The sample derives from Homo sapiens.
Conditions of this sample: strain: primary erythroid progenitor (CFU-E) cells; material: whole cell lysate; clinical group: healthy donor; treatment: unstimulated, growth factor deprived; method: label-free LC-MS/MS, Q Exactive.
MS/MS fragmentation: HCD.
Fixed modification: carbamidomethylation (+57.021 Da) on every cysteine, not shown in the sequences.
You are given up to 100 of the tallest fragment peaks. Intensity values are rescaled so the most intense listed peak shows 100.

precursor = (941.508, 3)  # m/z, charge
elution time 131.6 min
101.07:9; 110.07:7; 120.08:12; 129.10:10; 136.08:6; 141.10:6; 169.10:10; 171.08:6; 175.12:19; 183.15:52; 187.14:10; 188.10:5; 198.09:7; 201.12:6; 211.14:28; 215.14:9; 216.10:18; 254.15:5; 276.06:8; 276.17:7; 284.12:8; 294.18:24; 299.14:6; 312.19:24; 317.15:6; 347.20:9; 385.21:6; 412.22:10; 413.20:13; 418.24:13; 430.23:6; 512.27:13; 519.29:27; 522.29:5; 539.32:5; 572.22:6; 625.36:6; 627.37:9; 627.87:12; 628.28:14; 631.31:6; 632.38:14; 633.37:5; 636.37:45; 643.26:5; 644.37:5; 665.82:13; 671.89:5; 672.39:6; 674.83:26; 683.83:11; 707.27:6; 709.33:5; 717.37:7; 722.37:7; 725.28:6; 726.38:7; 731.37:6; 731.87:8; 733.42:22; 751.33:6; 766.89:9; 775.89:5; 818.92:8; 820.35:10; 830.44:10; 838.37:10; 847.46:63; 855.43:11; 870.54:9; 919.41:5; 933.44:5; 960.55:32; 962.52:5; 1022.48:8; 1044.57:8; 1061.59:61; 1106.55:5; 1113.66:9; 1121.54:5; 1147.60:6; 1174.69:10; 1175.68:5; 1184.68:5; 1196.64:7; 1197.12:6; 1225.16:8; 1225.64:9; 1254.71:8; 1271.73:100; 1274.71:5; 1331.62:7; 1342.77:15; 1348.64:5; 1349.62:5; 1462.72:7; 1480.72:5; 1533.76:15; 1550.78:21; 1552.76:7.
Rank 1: QSTLVIAEHANDSLAPITLNTITAATR isolated at M+1
Match confidence: good
Chemical formula: C121H205N35O42
Monoisotopic mass: 2820.4981 Da
Share of listed intensity explained: 75%
Organism: Homo sapiens
Observed mass: 2821.502 Da (M+1 peak)
Order taken from the database: Q1-S2, V5-S13
Labelled peaks:
ion	m/z
a1+	101.07
immonium H	110.07
int AP-CO	141.10
int AP	169.10
y1+	175.12
int PI-CO	183.15
int TL-CO	187.14
a2+	188.10
b2-H2O+	198.09
int SL	201.12
int PI	211.14
int TL	215.14
b2+	216.10
y2+	276.17
int PIT-H2O	294.18
b3-H2O+	299.14
int PIT	312.19
b3+	317.15
y3+	347.20
b4-H2O+	412.22
b4-NH3+	413.20
y4+	418.24
b4+	430.23
b5-NH3+	512.27
y5+	519.29
y10-H2O++	522.29
int PITLN	539.32
b6-NH3+	625.36
y12-H2O++	627.37
y12-H2O++ iso1	627.87
b12-H2O++	631.31
y6+	632.38
y12++	636.37
y13++	671.89
y13++ iso1	672.39
b13-H2O++	674.83
b13++	683.83
b14-H2O++	731.37
b14-NH3++	731.87
y7+	733.42
b15-H2O++	766.89
b15++	775.89
y8-NH3+	830.44
y8+	847.46
y9+	960.55
y10-NH3+	1044.57
y10+	1061.59
y11+	1174.69
y23++	1196.64
y12-NH3+	1254.71
y12+	1271.73
y13+	1342.77
b13-H2O+	1348.64
b13-NH3+	1349.62
b14-NH3+	1462.72
b15-NH3+	1533.76
b15+	1550.78